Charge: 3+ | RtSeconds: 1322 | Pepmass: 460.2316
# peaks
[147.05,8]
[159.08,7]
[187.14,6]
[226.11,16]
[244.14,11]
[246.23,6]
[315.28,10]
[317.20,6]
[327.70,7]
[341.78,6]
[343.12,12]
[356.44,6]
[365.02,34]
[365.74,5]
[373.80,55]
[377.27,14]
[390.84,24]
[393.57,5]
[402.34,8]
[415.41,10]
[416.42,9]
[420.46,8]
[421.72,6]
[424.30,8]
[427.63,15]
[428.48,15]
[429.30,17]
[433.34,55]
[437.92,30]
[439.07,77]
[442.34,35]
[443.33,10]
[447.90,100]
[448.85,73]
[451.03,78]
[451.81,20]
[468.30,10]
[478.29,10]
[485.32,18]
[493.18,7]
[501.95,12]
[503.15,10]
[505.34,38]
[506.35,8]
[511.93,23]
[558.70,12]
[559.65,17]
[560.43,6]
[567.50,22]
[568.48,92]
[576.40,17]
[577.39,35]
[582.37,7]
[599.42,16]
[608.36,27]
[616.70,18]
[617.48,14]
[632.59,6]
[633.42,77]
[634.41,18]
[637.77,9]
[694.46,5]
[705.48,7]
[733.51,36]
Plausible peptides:
- DKLQNM[Oxidation]GAQMVK	0.99
Calculated mass: 1377.6745 Da
Precursor error: -1.1 ppm
Bonds covered: 11 of 11
Peak assignments: y1 147.05; b2-18 226.11; b2 244.14; y2 246.23; y6^2 317.20; b6^2 373.80; y3 377.27; y7^2 390.84; b7^2 402.34; b8^2 437.92; y8^2 447.90; b4-17 468.30; b4 485.32; b9^2 501.95; y4 505.34; y4 isotope 506.35; y9^2 511.93; b10^2 567.50; y10^2 568.48; y5 576.40; b5-17 582.37; b5 599.42; y11^2 632.59; y6 633.42; y6 isotope 634.41

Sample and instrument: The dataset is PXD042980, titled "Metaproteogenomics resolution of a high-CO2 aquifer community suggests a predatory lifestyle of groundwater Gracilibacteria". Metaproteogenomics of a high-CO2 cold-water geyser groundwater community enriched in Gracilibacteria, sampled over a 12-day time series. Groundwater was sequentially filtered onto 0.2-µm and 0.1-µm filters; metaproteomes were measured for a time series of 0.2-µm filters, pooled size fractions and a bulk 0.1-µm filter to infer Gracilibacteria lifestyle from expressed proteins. Conditions of this sample: organism: groundwater microbial community; material: filtered groundwater biomass; setting: high-CO2 cold-water geyser groundwater; extract: SDS protein extract, in-gel tryptic digest. The sample was digested using trypsin. The measurements used LTQ Orbitrap Elite as the mass spectrometer and CID for fragmentation. Fragments were measured at unit resolution, so match them within 0.5 m/z.